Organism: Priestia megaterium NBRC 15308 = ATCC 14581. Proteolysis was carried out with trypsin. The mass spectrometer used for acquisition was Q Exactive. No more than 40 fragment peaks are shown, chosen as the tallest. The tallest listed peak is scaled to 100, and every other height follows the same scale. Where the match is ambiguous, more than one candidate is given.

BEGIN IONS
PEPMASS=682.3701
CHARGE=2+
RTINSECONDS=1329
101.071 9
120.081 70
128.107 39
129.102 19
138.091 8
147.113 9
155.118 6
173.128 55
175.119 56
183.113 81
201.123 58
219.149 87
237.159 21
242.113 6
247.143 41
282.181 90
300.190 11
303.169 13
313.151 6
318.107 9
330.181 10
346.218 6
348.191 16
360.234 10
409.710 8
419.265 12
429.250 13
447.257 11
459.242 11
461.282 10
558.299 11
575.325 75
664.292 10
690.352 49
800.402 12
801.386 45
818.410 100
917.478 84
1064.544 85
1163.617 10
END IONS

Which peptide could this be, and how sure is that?
VTVFVQDNTGKR
Posterior probability: 99%
Alternatives: -

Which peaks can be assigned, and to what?
175.119 -> y_1; 360.234 -> y_3; 461.282 -> y_4; 575.325 -> y_5; 690.352 -> y_6; 818.410 -> y_7; 409.710 -> y_7^2; 917.478 -> y_8; 459.242 -> y_8^2; 1064.544 -> y_9; 1163.617 -> y_10; 201.123 -> b_2; 300.190 -> b_3; 447.257 -> b_4; 558.299 -> y_5-NH3; 800.402 -> y_7-H2O; 801.386 -> y_7-NH3; 183.113 -> b_2-H2O; 282.181 -> b_3-H2O; 429.250 -> b_4-H2O; 173.128 -> a_2; 419.265 -> a_4; 219.149 -> VF-CO internal; 247.143 -> VF internal; 330.181 -> TVF-H2O internal; 348.191 -> TVF internal; 101.071 -> immonium Q; 120.081 -> immonium F

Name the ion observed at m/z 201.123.
Ion b_2 is the peak at m/z 201.123: the first 2 residues (VT), charge 1+.

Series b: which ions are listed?
b2, b3 and b4.

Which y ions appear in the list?
y1, y3, y4, y5, y6, y7, y8, y9 and y10.

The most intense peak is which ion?
The peak at m/z 818.410 is assigned to y_7, which represents the last 7 residues (QDNTGKR), charge 1+.